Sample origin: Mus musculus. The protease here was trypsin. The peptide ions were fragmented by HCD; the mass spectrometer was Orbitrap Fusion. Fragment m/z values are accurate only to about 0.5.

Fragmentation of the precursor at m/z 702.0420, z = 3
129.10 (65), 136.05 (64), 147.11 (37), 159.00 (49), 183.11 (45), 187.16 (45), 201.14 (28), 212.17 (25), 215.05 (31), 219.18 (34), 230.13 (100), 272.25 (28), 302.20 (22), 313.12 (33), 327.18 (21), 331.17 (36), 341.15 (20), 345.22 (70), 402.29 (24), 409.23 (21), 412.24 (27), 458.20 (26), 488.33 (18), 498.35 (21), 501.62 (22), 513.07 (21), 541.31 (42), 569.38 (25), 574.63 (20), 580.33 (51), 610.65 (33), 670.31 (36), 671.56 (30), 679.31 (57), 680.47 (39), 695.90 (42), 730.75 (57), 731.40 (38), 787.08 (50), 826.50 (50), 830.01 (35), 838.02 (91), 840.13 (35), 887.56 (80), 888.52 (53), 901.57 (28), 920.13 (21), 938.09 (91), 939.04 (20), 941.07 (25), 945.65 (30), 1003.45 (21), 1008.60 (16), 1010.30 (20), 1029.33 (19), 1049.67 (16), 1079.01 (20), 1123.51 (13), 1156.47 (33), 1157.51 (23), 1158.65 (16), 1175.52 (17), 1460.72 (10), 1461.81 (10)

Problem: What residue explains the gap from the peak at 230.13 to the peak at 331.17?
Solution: The gap amounts to 101.04; the matching residue is threonine (T) at residue mass 101.05.

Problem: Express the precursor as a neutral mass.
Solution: 2103.104 Da, which is the difference m/z − 1.00728 multiplied by 3.

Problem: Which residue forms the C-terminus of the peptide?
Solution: K (lysine).

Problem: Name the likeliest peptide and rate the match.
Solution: TQTVTISDTANAVKSEIPTK
P(correct): 0.99
Could also be: none found

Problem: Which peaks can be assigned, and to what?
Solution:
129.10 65 y1-H2O
136.05 64 ?
147.11 37 y1
159.00 49 ?
183.11 45 ?
187.16 45 ?
201.14 28 ?
212.17 25 b2-H2O
215.05 31 ?
219.18 34 ?
230.13 100 b2
272.25 28 ?
302.20 22 ?
313.12 33 b3-H2O
327.18 21 y3-H2O
331.17 36 b3
341.15 20 ?
345.22 70 y3
402.29 24 ?
409.23 21 ?
412.24 27 b4-H2O
458.20 26 y4
488.33 18 ?
498.35 21 ?
501.62 22 ?
513.07 21 ?
541.31 42 ?
569.38 25 y5-H2O
574.63 20 ?
580.33 51 ?
610.65 33 ?
670.31 36 ?
671.56 30 ?
679.31 57 ?
680.47 39 ?
695.90 42 ?
730.75 57 y14(2+)
731.40 38 b7
787.08 50 ?
826.50 50 ?
830.01 35 ?
838.02 91 y16(2+)
840.13 35 ?
887.56 80 y17(2+)
888.52 53 ?
901.57 28 y8
920.13 21 b18-H2O(2+)
938.09 91 y18(2+)
939.04 20 ?
941.07 25 ?
945.65 30 ?
1003.45 21 ?
1008.60 16 ?
1010.30 20 ?
1029.33 19 ?
1049.67 16 ?
1079.01 20 ?
1123.51 13 ?
1156.47 33 ?
1157.51 23 ?
1158.65 16 ?
1175.52 17 ?
1460.72 10 y14
1461.81 10 y14 13C

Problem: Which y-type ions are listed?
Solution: y1, y3, y4, y8, y14, y16, y17 and y18.

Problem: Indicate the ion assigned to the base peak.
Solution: mz=230.13; ion=b2; description=the first 2 residues (TQ), charge 1+